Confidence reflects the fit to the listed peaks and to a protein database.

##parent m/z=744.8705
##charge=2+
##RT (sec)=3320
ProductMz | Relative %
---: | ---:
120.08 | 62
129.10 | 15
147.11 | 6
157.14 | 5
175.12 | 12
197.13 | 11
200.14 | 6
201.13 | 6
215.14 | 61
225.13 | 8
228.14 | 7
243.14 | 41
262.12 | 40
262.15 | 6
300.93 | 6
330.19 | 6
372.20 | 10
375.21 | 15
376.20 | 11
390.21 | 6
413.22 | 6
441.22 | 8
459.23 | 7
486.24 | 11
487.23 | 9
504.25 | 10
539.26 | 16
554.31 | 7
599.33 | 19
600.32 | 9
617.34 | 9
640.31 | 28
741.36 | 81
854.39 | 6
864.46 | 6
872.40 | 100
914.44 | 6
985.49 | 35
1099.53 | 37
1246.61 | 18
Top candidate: ELFNLMTTYNSR
Confidence: very high
Calculated mass: 1487.7079 Da
Share of listed intensity explained: 87%
Bond coverage: 10 of 11
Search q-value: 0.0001
Neutral mass: 1487.726 Da
Peak labels:
y7 872.40
y6 741.36
Imm-F 120.08
a2 215.14
b2 243.14
int FN 262.12
y9 1099.53
y8 985.49
y5 640.31
b5-H2O 599.33
y10 1246.61
y4 539.26
int LFN 375.21
y1 175.12
b4-H2O 486.24
y3 376.20
b4 504.25
b3-H2O 372.20
b5 617.34
b4-NH3 487.23
b2-H2O 225.13
int NL 228.14
y7-H2O 854.39
y2 262.15
b3 390.21
int NL-CO 200.14

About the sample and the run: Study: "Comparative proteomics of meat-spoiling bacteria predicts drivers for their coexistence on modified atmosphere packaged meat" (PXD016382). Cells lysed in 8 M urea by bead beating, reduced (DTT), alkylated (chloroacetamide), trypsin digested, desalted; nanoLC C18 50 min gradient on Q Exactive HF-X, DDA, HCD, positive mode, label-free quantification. Experimental condition: material: bacterial cells; medium: meat simulation medium; time: exponential growth phase. The digestion used trypsin. Spectra from Q Exactive HF-X, fragmentation method HCD.